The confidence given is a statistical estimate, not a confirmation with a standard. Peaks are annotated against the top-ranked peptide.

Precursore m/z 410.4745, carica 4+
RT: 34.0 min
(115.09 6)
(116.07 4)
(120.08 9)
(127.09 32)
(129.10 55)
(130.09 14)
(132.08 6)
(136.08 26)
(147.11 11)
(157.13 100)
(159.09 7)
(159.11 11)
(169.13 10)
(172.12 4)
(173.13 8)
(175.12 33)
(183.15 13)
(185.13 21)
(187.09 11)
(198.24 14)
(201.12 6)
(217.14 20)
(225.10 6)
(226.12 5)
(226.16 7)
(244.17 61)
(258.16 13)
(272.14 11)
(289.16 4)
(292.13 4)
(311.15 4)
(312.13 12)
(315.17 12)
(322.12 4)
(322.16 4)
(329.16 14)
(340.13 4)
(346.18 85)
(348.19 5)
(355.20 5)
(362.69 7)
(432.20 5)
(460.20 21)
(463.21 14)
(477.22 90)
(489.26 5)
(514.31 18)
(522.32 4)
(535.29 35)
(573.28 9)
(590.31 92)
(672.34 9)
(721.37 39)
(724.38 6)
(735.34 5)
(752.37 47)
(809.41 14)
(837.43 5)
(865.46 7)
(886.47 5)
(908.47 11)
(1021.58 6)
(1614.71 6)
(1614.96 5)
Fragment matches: 175.12 = y(1) +R, 289.16 = y(2) +N, 346.18 = y(3) +G, 477.22 = y(4) +M, 590.31 = y(5) +L, 185.13 = b(2) +AI, 272.14 = y(2)-NH3, 329.16 = y(3)-NH3, 460.20 = y(4)-NH3, 573.28 = y(5)-NH3, 724.38 = b(14)-NH3^2+, 157.13 = a(2), 244.17 = a(3), 173.13 = internal IS-CO, 201.12 = internal IS, 322.12 = internal SDH-H2O, 340.13 = internal SDH
Assignment: AISDHKANVILMGNR (very strong, 99%)
PTMs: none
Formula: C69H119N23O21S
Intensity explained: 50%
Backbone bonds with an ion: 6 of 14
Protein: Putative universal stress protein (G4VIW9)
Position in protein: 112-126
Precursor neutral mass: 1637.869 Da
Order not shown by the fragments: A1-I2, S3-I10

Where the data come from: Sample from Schistosoma mansoni. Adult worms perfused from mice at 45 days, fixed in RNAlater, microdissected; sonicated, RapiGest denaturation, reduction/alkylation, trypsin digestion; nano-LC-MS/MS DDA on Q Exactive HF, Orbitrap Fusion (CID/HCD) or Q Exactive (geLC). Experimental condition: material: esophageal fragment; time: adult, 45 days after mouse infection. Enzyme used for proteolysis: trypsin.